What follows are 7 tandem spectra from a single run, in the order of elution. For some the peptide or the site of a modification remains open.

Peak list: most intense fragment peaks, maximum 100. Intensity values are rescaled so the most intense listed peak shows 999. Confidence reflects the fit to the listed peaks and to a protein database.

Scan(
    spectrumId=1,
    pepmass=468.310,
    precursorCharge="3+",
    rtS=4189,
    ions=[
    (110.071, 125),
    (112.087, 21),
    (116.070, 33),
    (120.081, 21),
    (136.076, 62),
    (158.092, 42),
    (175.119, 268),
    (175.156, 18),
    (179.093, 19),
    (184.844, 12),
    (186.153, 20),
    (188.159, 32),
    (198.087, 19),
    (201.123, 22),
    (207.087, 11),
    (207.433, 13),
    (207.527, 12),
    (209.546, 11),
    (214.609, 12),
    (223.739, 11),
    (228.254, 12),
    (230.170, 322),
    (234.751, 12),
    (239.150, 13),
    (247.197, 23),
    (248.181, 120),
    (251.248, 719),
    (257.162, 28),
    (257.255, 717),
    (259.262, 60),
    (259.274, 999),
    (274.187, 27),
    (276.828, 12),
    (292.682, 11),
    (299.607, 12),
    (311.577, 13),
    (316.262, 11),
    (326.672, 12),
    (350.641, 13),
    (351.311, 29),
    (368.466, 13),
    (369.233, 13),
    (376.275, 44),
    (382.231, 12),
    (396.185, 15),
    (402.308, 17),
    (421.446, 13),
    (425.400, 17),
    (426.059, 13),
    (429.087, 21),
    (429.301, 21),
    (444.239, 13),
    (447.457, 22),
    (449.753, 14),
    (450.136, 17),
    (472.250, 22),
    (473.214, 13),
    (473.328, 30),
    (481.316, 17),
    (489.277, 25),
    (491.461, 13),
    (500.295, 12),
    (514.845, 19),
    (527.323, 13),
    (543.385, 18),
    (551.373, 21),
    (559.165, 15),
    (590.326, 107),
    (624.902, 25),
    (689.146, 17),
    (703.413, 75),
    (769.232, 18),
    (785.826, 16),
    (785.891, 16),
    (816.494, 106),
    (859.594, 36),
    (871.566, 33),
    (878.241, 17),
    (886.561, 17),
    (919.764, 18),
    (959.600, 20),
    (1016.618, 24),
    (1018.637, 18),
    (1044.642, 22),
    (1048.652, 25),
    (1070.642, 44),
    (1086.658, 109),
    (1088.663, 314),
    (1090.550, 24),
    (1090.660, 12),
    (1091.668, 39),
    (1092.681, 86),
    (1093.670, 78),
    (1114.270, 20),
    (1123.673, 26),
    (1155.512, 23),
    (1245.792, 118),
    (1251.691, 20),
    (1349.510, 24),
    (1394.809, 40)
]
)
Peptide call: [TMT6plex]-K[TMT6plex]LLTNTVR
How sure: probable
Monoisotopic mass: 1401.9073 Da
Share of listed intensity explained: 18%
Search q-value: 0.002
Species: Mytilus galloprovincialis
Residues whose order the peaks leave open: none
Annotated peaks: 112.087 imm. R-NH3; 158.092 y1-NH3; 175.119 y1; 230.170 tag ion; 257.162 y2-NH3; 274.187 y2; 472.250 y4-NH3; 489.277 y4; 514.845 b5++; 590.326 y5; 703.413 y6; 816.494 y7

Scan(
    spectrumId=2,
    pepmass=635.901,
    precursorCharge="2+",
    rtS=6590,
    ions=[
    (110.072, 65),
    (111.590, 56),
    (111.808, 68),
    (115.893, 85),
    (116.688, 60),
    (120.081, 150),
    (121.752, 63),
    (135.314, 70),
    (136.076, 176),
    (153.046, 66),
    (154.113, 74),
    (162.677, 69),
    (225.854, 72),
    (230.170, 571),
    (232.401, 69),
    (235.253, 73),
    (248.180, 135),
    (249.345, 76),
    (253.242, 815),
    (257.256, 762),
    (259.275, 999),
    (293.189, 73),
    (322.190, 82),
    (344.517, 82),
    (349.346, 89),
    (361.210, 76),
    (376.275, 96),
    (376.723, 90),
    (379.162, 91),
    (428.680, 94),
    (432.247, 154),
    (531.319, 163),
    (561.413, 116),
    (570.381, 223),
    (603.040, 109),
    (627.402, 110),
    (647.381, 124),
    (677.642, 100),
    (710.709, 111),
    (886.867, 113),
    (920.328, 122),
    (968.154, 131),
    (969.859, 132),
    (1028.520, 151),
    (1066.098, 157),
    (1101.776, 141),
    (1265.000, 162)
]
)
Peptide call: [TMT6plex]-MAVIGPPK[TMT6plex]
How sure: probable
Monoisotopic mass: 1269.7885 Da
Share of listed intensity explained: 18%
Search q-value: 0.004
Species: Mytilus galloprovincialis
Residues whose order the peaks leave open: none
Annotated peaks: 230.170 tag ion; 361.210 b1; 376.275 y1; 432.247 b2; 531.319 b3; 570.381 y3; 627.402 y4

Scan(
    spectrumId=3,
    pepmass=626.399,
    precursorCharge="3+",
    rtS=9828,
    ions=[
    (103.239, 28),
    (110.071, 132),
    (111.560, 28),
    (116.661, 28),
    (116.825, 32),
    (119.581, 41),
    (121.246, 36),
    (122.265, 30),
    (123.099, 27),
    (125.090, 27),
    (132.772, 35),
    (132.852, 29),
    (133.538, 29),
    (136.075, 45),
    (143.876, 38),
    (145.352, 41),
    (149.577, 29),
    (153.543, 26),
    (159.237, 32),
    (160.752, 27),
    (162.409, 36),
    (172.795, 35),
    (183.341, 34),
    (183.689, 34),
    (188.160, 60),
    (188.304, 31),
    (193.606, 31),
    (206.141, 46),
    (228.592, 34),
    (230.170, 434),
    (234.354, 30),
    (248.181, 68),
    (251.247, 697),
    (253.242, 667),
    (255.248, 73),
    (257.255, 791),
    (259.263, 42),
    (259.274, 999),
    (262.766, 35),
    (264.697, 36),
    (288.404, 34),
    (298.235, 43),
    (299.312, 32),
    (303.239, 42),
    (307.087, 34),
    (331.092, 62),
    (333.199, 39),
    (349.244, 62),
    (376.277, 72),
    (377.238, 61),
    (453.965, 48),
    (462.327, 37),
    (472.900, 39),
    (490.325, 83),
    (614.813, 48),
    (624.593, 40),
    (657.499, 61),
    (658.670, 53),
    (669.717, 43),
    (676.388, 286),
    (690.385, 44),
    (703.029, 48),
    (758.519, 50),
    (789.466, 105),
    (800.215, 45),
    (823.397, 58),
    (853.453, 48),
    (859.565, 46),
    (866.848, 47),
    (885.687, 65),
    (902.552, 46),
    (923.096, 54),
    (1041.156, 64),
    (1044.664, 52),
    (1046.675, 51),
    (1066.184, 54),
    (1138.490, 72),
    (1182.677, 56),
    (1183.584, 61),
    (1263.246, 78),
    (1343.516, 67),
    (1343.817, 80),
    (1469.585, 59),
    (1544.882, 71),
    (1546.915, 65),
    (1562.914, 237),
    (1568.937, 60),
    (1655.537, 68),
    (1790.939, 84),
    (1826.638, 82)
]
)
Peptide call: [TMT6plex]-FLADLLNQK[TMT6plex]K[TMT6plex]
How sure: likely
Annotated peaks: 230.170 tag ion; 349.244 a1; 376.277 y1; 377.238 b1; 462.327 a2; 490.325 b2; 676.388 b4; 789.466 b5; 902.552 b6

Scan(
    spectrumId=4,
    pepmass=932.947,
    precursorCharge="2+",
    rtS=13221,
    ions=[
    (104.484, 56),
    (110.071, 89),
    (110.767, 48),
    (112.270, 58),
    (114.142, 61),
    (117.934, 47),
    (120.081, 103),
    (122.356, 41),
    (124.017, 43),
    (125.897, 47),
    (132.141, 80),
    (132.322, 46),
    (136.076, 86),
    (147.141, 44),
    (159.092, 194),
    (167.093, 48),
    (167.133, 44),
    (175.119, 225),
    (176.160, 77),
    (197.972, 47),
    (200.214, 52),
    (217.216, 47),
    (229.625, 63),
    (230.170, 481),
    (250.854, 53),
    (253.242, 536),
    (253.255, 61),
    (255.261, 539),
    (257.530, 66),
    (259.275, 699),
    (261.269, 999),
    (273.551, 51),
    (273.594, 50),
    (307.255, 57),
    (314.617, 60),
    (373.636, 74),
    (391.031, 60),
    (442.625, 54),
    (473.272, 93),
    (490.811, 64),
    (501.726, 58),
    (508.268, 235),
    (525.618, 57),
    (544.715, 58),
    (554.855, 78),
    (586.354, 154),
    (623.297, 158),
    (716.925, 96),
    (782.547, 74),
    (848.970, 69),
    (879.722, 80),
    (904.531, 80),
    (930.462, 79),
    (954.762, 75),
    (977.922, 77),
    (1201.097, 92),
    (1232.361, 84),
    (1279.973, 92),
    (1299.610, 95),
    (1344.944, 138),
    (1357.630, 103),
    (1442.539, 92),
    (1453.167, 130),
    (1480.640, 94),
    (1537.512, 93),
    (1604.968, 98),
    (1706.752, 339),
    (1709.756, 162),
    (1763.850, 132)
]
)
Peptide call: [TMT6plex]-WGLFSSGYDDWFR
How sure: likely
Annotated peaks: 120.081 imm. F; 136.076 imm. Y; 159.092 imm. W; 175.119 y1; 230.170 tag ion; 473.272 b2; 508.268 y3; 586.354 b3; 623.297 y4; 1357.630 b10

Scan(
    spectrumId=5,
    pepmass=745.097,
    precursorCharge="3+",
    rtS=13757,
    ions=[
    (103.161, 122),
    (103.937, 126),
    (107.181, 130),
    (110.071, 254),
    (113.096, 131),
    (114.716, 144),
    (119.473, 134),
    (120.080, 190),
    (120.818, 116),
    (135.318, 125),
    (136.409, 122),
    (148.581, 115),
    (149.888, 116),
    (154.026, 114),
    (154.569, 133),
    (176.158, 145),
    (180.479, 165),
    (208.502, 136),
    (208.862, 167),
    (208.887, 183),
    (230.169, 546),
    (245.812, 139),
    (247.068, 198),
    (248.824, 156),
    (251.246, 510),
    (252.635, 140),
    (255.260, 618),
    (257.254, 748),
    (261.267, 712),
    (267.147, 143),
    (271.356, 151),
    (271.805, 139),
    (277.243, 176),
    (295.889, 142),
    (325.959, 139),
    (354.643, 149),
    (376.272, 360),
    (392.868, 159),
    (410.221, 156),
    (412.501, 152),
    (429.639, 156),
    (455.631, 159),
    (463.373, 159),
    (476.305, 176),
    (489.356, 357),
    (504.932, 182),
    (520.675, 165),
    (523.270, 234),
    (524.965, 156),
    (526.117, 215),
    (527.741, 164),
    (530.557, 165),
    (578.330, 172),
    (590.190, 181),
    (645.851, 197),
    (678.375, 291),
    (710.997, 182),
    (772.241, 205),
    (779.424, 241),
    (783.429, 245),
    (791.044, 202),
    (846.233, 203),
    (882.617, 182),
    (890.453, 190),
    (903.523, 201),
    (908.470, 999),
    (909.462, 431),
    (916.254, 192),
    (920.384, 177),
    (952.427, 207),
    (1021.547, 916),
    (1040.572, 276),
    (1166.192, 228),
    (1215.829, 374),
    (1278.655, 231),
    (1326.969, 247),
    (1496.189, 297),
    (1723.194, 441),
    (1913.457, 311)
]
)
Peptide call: [TMT6plex]-VWYTELLPVNNWLK[TMT6plex]
How sure: probable
Monoisotopic mass: 2232.2713 Da
Share of listed intensity explained: 22%
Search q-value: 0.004
Species: Mytilus galloprovincialis
Residues whose order the peaks leave open: V1-Y3, L7-V9, N10-W12
Annotated peaks: 230.169 tag ion; 376.272 y1; 489.356 y2; 678.375 b3; 779.424 b4; 890.453 b5-H2O; 903.523 y5; 908.470 b5; 1021.547 b6

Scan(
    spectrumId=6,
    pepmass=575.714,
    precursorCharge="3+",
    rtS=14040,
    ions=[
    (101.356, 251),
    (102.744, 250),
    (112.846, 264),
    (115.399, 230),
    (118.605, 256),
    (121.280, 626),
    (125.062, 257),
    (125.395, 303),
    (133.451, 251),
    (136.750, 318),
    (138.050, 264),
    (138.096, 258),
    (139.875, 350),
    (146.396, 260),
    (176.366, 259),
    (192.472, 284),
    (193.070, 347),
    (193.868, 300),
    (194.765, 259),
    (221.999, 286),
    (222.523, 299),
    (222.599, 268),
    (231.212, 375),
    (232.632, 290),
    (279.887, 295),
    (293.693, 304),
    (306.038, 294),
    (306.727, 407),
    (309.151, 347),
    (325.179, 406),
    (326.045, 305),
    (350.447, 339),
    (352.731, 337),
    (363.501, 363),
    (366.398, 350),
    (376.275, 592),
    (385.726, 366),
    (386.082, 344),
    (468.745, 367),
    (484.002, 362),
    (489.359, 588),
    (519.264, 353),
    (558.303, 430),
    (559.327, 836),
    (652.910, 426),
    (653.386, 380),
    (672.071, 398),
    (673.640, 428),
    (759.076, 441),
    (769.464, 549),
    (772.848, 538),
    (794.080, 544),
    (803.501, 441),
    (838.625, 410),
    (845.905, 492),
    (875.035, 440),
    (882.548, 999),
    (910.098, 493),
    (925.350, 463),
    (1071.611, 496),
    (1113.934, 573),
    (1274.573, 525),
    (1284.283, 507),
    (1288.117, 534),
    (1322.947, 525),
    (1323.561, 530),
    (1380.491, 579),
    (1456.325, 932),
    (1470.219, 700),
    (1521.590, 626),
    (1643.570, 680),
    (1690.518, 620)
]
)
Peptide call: [TMT6plex]-TDLPLLLQLLK[TMT6plex]
How sure: likely
Annotated peaks: 376.275 y1; 489.359 y2; 559.327 b3; 769.464 b5; 882.548 b6

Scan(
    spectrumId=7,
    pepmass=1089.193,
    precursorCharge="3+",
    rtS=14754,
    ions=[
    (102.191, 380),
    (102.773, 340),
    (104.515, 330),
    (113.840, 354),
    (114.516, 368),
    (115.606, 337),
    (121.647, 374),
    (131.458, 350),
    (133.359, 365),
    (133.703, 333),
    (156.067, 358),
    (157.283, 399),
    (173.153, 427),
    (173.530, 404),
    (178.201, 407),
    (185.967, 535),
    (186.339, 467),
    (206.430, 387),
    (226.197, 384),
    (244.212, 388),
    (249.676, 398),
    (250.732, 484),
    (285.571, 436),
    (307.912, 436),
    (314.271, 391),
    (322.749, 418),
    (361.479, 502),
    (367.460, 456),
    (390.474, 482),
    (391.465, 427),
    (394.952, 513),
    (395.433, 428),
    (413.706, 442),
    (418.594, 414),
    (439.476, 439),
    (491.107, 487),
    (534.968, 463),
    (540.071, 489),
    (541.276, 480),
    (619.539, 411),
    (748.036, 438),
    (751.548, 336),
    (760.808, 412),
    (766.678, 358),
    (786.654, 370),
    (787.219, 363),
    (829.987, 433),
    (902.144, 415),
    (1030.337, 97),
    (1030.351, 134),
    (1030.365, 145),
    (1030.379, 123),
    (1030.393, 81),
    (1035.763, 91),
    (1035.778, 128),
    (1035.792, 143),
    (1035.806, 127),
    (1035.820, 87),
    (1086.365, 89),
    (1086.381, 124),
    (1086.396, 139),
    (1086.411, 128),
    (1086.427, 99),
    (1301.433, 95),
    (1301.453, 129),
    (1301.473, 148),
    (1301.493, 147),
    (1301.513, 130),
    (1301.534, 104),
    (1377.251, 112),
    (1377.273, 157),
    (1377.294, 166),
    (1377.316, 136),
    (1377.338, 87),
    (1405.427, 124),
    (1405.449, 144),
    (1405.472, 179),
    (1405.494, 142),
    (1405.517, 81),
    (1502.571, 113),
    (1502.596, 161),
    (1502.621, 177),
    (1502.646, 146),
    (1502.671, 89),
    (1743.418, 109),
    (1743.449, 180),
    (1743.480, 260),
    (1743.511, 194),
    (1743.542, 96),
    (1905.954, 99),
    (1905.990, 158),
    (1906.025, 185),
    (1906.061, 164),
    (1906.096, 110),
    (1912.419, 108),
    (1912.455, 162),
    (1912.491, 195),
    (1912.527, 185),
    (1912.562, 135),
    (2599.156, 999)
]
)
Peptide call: none found

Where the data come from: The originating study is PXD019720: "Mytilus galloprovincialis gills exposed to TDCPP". Biological source: Mytilus galloprovincialis. Experimental condition: run type: fraction series; material: gills; mixed conditions: control, solvent control (acetone) and TDCPP 10 µg/L at 7 and 28 days; extract: high pH reversed-phase peptide fraction; fraction: fraction 8. Proteins were proteolysed with trypsin. The instrument in this experiment was LTQ Orbitrap Elite.